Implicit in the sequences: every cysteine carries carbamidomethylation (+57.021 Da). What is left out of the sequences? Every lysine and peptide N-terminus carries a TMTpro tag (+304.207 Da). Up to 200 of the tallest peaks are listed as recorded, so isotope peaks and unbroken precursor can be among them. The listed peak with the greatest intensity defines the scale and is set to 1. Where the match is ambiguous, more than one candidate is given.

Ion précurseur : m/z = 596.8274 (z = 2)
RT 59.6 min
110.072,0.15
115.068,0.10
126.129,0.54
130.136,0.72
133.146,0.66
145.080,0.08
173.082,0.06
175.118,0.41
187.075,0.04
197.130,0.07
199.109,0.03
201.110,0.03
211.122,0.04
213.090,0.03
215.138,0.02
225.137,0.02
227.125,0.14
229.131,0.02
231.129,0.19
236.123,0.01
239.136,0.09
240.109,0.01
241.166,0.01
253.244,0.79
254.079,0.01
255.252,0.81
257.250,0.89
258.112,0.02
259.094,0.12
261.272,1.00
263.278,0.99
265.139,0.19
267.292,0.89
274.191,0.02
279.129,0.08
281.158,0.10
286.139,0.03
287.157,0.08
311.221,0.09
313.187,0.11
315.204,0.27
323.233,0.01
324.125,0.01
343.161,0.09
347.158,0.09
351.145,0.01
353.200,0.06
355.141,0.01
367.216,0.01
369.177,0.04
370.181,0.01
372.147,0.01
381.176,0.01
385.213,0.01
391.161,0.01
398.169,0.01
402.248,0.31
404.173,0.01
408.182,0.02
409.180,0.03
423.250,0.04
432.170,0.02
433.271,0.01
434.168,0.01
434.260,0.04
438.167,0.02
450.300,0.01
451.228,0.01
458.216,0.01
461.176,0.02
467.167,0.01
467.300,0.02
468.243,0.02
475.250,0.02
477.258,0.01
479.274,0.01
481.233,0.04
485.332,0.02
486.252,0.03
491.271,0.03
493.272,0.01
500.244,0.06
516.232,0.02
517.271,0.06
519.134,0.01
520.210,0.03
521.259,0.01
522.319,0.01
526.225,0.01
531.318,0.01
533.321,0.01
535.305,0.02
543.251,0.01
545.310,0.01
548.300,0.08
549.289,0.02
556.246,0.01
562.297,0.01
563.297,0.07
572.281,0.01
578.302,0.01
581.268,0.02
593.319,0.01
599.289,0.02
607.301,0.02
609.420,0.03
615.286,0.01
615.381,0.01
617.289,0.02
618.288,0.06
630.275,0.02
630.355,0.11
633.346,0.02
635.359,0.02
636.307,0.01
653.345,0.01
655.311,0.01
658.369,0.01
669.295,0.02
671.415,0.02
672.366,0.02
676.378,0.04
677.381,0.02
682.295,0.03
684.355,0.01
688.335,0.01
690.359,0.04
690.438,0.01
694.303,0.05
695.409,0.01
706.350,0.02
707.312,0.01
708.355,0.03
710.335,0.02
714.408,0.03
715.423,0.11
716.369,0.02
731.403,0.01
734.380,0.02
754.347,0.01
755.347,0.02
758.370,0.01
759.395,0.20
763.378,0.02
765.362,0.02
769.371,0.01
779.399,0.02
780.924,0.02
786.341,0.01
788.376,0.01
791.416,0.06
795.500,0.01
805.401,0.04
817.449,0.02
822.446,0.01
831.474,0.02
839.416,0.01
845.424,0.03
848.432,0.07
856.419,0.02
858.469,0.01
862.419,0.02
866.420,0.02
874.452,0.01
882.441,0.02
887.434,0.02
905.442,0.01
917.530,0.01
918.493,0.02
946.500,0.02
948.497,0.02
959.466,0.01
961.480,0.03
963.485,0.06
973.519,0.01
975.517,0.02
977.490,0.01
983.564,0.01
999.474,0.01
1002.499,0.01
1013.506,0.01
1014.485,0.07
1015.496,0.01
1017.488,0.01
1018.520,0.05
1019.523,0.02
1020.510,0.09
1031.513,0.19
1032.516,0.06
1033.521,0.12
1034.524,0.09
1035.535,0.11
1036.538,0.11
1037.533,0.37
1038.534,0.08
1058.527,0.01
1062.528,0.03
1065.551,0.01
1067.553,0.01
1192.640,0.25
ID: EEIDGVAR
Est. probability: 0.90
Modified residues: only the fixed ones | Chemical formula: C44[13C]7H86N12[15N]2O18 | Calculated mass: 1191.6420 Da | Mass error: -1.5 ppm | Intensity explained: 24% | Bonds covered: 6 of 7 | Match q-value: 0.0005 | Neutral mass: 1191.640 Da
Ions assigned: 175.118 y1; 402.248 y4; 517.271 y5; 630.355 y6; 759.395 y7; 434.260 b1; 563.297 b2; 676.378 b3; 791.416 b4; 848.432 b5; 1018.520 b7; 229.131 y2-NH3; 385.213 y4-NH3; 500.244 y5-NH3; 658.369 b3-H2O; 535.305 a2; 1192.640 p; 126.129 reporter ion; 130.136 reporter ion; 133.146 reporter ion; 677.381 b3 isotope; 1019.523 b7 isotope

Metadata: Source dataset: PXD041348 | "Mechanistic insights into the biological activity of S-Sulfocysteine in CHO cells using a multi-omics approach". Species of origin: Cricetulus griseus. Experimental condition: run type: fraction series; strain: CHO-K1 GS; material: cells; extract: tryptic peptides, high pH reversed-phase fraction; fraction: fraction 1. Peptides were generated by digestion with trypsin. Instrument of acquisition: timsTOF Pro.